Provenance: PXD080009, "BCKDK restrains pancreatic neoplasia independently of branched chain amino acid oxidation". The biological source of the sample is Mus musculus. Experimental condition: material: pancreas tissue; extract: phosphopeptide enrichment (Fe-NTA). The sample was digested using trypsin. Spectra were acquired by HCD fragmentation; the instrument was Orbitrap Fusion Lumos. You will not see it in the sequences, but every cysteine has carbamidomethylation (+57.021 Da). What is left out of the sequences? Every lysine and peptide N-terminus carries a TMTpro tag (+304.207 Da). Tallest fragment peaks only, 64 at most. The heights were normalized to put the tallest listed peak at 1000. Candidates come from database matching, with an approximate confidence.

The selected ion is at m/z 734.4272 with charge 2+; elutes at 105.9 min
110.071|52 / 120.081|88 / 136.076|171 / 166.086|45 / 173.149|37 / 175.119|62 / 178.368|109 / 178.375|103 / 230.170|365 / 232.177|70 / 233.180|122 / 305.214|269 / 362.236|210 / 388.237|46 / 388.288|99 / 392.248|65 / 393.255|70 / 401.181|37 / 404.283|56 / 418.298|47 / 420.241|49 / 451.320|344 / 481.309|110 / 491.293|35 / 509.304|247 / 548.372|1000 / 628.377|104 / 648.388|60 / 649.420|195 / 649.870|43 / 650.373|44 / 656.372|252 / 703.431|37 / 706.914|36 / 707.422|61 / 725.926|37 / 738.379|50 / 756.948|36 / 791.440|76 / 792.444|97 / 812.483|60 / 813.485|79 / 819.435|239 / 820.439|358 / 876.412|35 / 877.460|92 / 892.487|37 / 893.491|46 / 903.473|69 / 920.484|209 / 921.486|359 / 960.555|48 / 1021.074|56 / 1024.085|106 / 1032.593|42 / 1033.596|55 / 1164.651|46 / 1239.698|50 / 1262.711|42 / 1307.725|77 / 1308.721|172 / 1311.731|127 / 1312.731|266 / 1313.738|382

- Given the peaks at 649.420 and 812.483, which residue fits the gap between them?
  The spacing of 163.063 matches tyrosine (Y), whose residue mass is 163.063.

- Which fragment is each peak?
  548.372 (y2) | 451.320 (y1) | 305.214 (tag ion) | 656.372 (b3) | 509.304 (b2) | 819.435 (b4) | 362.236 (b1) | 920.484 (b5) | 649.420 (y3) | 136.076 (imm Y) | 481.309 (a2) | 628.377 (a3) | 120.081 (imm F) | 791.440 (a4) | 812.483 (y4) | 892.487 (a5) | 491.293 (b2-H2O)

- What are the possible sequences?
  GFFYTPK
Confidence: very high

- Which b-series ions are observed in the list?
  b1, b2, b3, b4 and b5.

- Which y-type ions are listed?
  y1, y2, y3 and y4.

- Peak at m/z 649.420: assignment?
  Peak at m/z 649.420, assigned y3: the last 3 residues (TPK), charge 1+.